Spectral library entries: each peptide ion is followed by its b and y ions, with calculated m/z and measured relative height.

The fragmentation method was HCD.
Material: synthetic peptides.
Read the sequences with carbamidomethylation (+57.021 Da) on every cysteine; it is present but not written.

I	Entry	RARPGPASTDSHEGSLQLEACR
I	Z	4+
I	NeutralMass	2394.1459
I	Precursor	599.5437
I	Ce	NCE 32
[1162.552,23.1][y10] [1033.510,53.9][y9] [976.488,15.4][y8] [810.398,15.4][b16²⁺] [776.372,64.1][y6]
[693.825,10.3][y12²⁺] [681.829,7.7][b13²⁺] [648.313,66.7][y5] [620.982,15.4][b18³⁺] [617.308,30.8][b12²⁺]
[583.287,43.6][b17³⁺] [548.778,74.4][b11²⁺] [540.601,15.4][b16³⁺] [535.229,38.5][y4] [505.262,100.0][b10²⁺]
[502.906,51.3][b15³⁺] [473.896,46.1][b14³⁺] [454.888,43.6][b13³⁺] [411.874,30.8][b12³⁺] [406.187,23.1][y3]
[175.119,17.9][y1]
END

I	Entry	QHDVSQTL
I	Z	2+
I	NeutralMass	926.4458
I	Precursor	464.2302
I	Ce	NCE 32
[695.311,38.0][b6] [567.252,39.0][b5] [480.220,45.0][b4] [381.152,37.0][b3] [284.130,5.0][b5²⁺]
[266.125,30.0][b2] [240.614,4.0][b4²⁺] [233.150,98.0][y2] [132.102,100.0][y1]
END

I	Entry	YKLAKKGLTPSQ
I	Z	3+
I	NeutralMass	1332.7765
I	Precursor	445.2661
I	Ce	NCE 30
[1003.630,8.0][b9] [902.582,2.0][b8] [604.382,3.0][b5] [594.361,42.0][b11²⁺] [585.864,29.0][y11²⁺]
[550.845,12.0][b10²⁺] [521.816,7.0][y10²⁺] [502.319,47.0][b9²⁺] [476.287,5.0][b4] [465.274,1.0][y9²⁺]
[451.795,4.0][b8²⁺] [432.209,4.0][y4] [405.250,21.0][b3] [366.742,2.0][b6²⁺] [331.161,18.0][y3]
[292.166,47.0][b2] [234.108,24.0][y2] [147.076,100.0][y1]
END

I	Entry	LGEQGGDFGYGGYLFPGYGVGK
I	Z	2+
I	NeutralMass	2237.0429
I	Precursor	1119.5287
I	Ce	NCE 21
[1878.833,3.0][b18] [1810.844,5.0][y18] [1753.822,3.0][y17] [1696.801,2.0][y16] [1581.774,7.0][y15]
[1561.696,37.0][b15] [1434.705,11.0][y14] [1414.627,14.0][b14] [1377.684,5.0][y13] [1301.543,4.0][b13]
[1214.620,16.0][y12] [1157.599,5.0][y11] [1138.480,3.0][b12] [1100.578,4.0][y10] [1081.458,4.0][b11]
[1062.987,2.0][y21²⁺] [1034.476,3.0][y20²⁺] [1024.437,8.0][b10] [969.955,11.0][y19²⁺] [937.514,8.0][y9]
[861.374,3.0][b9] [824.430,24.0][y8] [804.352,8.0][b8] [677.362,100.0][y7] [657.284,9.0][b7]
[580.309,3.0][y6] [523.287,3.0][y5] [485.235,2.0][b5] [428.214,6.0][b4] [360.224,11.0][y4]
[303.203,3.0][y3] [300.155,1.0][b3] [204.134,10.0][y2] [147.113,1.0][y1]
END

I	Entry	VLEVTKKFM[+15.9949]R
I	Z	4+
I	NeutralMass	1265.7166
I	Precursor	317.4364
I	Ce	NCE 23
[826.460,2.0][y6] [725.413,3.0][y5] [597.318,8.0][y4] [527.789,73.0][y8²⁺] [469.223,8.0][y3]
[463.268,100.0][y7²⁺] [413.734,30.0][y6²⁺] [389.890,95.0][y9³⁺] [363.210,9.0][y5²⁺] [352.195,8.0][y8³⁺]
[342.202,2.0][b3] [299.163,3.0][y4²⁺] [175.119,7.0][y1]
END

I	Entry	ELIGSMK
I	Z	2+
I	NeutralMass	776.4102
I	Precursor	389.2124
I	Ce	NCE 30
[648.375,3.0][y6] [535.291,48.0][y5] [422.207,100.0][y4] [365.185,12.0][y3] [278.153,16.0][y2]
[268.149,7.0][y5²⁺] [243.134,6.0][b2] [147.113,22.0][y1]
END

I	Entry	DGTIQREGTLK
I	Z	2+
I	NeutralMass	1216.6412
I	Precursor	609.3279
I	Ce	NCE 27
[1071.543,24.0][b10] [958.459,14.0][b9] [944.552,4.0][y8] [857.411,2.0][b8] [831.468,12.0][y7]
[800.390,7.0][b7] [703.410,8.0][y6] [671.347,3.0][b6] [551.814,100.0][y10²⁺] [547.309,3.0][y5]
[523.304,7.0][y9²⁺] [479.733,4.0][b9²⁺] [472.780,7.0][y8²⁺] [418.266,8.0][y4] [416.238,2.0][y7²⁺]
[387.187,2.0][b4] [274.103,11.0][b3] [260.197,9.0][y2] [173.056,1.0][b2] [147.113,19.0][y1]
END

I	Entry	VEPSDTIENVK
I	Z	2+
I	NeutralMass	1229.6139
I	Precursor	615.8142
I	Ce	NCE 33
[1002.510,52.0][y9] [905.457,100.0][y8] [818.425,45.0][y7] [703.398,27.0][y6] [602.351,15.0][y5]
[528.230,2.0][b5] [501.759,94.0][y9²⁺] [489.267,25.0][y4] [360.224,19.0][y3] [246.181,7.0][y2]
[229.118,11.0][b2] [147.113,26.0][y1]
END

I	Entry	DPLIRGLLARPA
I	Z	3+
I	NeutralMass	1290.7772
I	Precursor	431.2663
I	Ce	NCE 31
[765.462,1.0][b7] [697.436,7.0][y7] [640.414,1.0][y6] [588.882,11.0][y11²⁺] [540.356,100.0][y10²⁺]
[527.330,12.0][y5] [483.814,60.0][y9²⁺] [427.272,8.0][y8²⁺] [414.246,15.0][y4] [343.209,2.0][y3]
[326.171,2.0][b3] [213.087,5.0][b2] [187.108,6.0][y2]
END

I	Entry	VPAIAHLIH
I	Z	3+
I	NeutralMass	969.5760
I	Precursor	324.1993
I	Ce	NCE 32
[774.462,7.0][y7] [703.425,5.0][y6] [590.341,29.0][y5] [519.304,17.0][y4] [387.735,14.0][y7²⁺]
[382.245,20.0][y3] [352.216,11.0][y6²⁺] [295.674,20.0][y5²⁺] [269.161,29.0][y2] [260.156,18.0][y4²⁺]
[197.128,2.0][b2] [156.077,100.0][y1]
END